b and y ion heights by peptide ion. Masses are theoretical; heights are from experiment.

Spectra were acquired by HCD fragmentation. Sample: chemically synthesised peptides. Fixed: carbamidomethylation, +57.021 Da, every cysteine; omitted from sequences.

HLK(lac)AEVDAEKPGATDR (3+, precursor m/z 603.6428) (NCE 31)
<peaks>
[616.305, 100] (y6+)
[251.150, 20] (b2+)
[308.656, 19] (y6++)
[175.119, 19] (y1+)
[1065.521, 18] (b9+)
[779.889, 16] (y14++)
[865.441, 14] (b7+)
[651.346, 13] (b5+)
[519.252, 11] (y5+)
[372.704, 11] (y7++)
[744.400, 10] (y7+)
[936.479, 10] (b8+)
[451.266, 6] (b3+)
[836.431, 6] (y15++)
[750.414, 5] (b6+)
[522.303, 4] (b4+)
[944.480, 4] (y9+)
[644.312, 3] (y12++)
[679.831, 3] (y13++)
[1059.506, 3] (y10+)
[472.743, 3] (y9++)
[326.177, 3] (b5++)
[1193.616, 3] (b10+)
[645.838, 2] (b11++)
[530.257, 2] (y10++)
[391.194, 2] (y3+)
[873.442, 2] (y8+)
[579.791, 1] (y11++)
[1158.575, 1] (y11+)
[290.146, 1] (y2+)
[817.905, 1] (b15++)
[437.225, 1] (y8++)
[1358.655, 1] (y13+)
[462.231, 1] (y4+)
[375.711, 1] (b6++)
[1287.618, 1] (y12+)
[468.743, 1] (b8++)
[674.349, 1] (b12++)
[709.867, 1] (b13++)
</peaks>

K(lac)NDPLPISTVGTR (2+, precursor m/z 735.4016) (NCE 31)
<peaks>
[175.119, 100] (y1+)
[830.473, 62] (y8+)
[430.193, 50] (b3+)
[1040.610, 43] (y10+)
[640.330, 24] (b5+)
[315.166, 22] (b2+)
[620.336, 15] (y6+)
[533.304, 13] (y5+)
[1155.637, 11] (y11+)
[943.557, 6] (y9+)
[850.467, 6] (b7+)
[333.188, 6] (y3+)
[432.257, 5] (y4+)
[1269.680, 4] (y12+)
[520.809, 3] (y10++)
[733.420, 3] (y7+)
[635.344, 2] (y12++)
[415.740, 1] (y8++)
[737.383, 1] (b6+)
[648.346, 1] (b12++)
[469.253, 1] (b8++)
</peaks>

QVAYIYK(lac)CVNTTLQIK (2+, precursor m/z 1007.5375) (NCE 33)
<peaks>
[299.171, 100] (b3+)
[228.134, 70] (b2+)
[817.478, 40] (y7+)
[462.235, 38] (b4+)
[501.340, 35] (y4+)
[147.113, 30] (y1+)
[602.387, 24] (y5+)
[388.255, 19] (y3+)
</peaks>

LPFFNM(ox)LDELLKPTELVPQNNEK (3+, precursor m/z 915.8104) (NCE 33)
<peaks>
[729.353, 100] (y6+)
[1268.648, 32] (y11+)
[211.144, 18] (b2+)
[1123.513, 13] (b9+)
[1236.597, 11] (b10+)
[828.421, 11] (y7+)
[504.241, 10] (y4+)
[147.113, 9] (y1+)
[941.505, 7] (y8+)
[698.875, 5] (y12++)
[358.213, 5] (b3+)
[766.359, 5] (b6+)
[1171.595, 4] (y10+)
[1121.595, 4] (b19++)
</peaks>

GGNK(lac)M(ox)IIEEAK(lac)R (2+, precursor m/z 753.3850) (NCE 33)
<peaks>
[817.441, 100] (y6+)
[930.525, 83] (y7+)
[704.357, 76] (y5+)
[1077.561, 33] (y8+)
[575.315, 29] (y4+)
[429.209, 25] (b4+)
[446.272, 22] (y3+)
[175.119, 19] (y1+)
[576.245, 13] (b5+)
[229.093, 10] (b3+)
[375.235, 10] (y2+)
[689.329, 7] (b6+)
[639.342, 5] (y9++)
[1277.677, 3] (y9+)
[802.413, 2] (b7+)
[115.050, 2] (b2+)
[539.284, 1] (y8++)
</peaks>

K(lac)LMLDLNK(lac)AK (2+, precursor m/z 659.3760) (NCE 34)
<peaks>
[1004.544, 100] (y8+)
[314.207, 45] (b2+)
[147.113, 44] (y1+)
[873.504, 42] (y7+)
[760.420, 37] (y6+)
[445.248, 33] (b3+)
[645.393, 23] (y5+)
[1117.629, 20] (y9+)
[532.309, 19] (y4+)
[418.266, 17] (y3+)
[218.150, 10] (y2+)
[337.183, 5] (b5++)
[900.486, 3] (b7+)
</peaks>